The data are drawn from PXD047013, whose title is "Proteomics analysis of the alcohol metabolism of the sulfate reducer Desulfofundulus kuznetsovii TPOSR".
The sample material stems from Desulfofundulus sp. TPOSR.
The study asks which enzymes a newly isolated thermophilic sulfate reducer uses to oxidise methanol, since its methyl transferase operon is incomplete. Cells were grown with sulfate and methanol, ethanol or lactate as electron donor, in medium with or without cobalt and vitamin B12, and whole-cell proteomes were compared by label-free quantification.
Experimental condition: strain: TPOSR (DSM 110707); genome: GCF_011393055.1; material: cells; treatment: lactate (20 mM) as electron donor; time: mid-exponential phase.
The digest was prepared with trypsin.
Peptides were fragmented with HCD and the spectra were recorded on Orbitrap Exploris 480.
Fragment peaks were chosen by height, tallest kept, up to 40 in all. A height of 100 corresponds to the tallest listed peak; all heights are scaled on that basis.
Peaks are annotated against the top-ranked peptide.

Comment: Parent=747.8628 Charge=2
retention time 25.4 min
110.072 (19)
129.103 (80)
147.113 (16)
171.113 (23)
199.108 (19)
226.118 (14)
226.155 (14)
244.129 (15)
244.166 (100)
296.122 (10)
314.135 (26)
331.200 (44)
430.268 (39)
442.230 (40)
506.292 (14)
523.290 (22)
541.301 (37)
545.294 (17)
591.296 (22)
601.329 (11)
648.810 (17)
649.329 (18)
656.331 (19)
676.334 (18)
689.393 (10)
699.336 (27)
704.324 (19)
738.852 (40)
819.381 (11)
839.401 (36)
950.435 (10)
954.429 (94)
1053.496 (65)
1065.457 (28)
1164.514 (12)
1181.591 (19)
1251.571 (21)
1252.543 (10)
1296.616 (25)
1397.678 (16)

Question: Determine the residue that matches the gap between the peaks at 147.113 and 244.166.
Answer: Here the gap is 97.053, a match for proline (P) with its residue mass of 97.053.

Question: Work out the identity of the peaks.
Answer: y1-H2O at 129.103 | y1 at 147.113 | a2 at 171.113 | b2 at 199.108 | y2-H2O at 226.155 | int(DK) at 244.129 | y2 at 244.166 | b3-H2O at 296.122 | b3 at 314.135 | y3 at 331.200 | y4 at 430.268 | b4 at 442.230 | b5-H2O at 523.290 | b5 at 541.301 | y5 at 545.294 | y10^2 at 591.296 | y11^2 at 648.810 | b6 at 656.331 | y6 at 676.334 | y12^2 at 699.336 | p-H2O^2 at 738.852 | b7 at 819.381 | y7 at 839.401 | b8 at 950.435 | y8 at 954.429 | y9 at 1053.496 | b9 at 1065.457 | b10 at 1164.514 | y10 at 1181.591 | b11 at 1251.571 | y11 at 1296.616 | y12 at 1397.678

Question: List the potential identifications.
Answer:
* PTDKVDYMDVSPK (0.99)

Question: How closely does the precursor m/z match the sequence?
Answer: +2.6 ppm, based on a calculated m/z of 747.8609.